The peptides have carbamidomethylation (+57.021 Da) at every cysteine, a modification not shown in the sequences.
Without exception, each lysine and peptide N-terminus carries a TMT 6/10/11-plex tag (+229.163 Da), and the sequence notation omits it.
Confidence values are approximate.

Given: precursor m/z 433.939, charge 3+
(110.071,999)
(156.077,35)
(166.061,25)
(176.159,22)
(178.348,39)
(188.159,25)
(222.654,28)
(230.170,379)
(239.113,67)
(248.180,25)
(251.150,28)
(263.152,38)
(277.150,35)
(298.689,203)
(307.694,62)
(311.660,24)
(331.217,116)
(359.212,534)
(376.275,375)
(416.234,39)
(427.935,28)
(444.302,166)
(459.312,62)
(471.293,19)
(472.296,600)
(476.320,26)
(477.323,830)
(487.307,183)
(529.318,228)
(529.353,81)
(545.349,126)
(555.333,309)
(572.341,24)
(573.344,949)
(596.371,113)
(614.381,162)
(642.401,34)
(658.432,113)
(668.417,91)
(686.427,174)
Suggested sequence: EITIHTK
Probability correct: 0.99
Not ruled out: none found
Modified residues: only the fixed ones; Formula: C53[13C]8H104N12[15N]2O16; Protein: Podocalyxin (PODXL, O00592); Order not shown by the fragments: none
Fragment matches: {"110.071": "imm. H", "230.170": "intact tag", "239.113": "HT internal", "251.150": "IH internal", "298.689": "y3-H2O++", "307.694": "y3++", "331.217": "a1+", "359.212": "b1+", "376.275": "y1+", "427.935": "parent-H2O+++", "444.302": "a2+", "459.312": "y2-H2O+", "472.296": "b2+", "477.323": "y2+", "545.349": "a3+", "555.333": "b3-H2O+", "573.344": "b3+", "596.371": "y3-H2O+", "614.381": "y3+", "658.432": "a4+", "668.417": "b4-H2O+", "686.427": "b4+"}

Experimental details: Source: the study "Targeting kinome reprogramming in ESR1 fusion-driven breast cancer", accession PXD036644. Species listed for the study: Homo sapiens and Mus musculus. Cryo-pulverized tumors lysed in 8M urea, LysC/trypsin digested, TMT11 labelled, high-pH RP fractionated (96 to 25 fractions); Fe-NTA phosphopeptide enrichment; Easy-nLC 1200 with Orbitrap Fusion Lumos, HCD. Experimental condition: material: patient-derived xenograft tumor; clinical group: ER-positive breast cancer; fraction: 04. Protease used: trypsin. The method of fragmentation was HCD.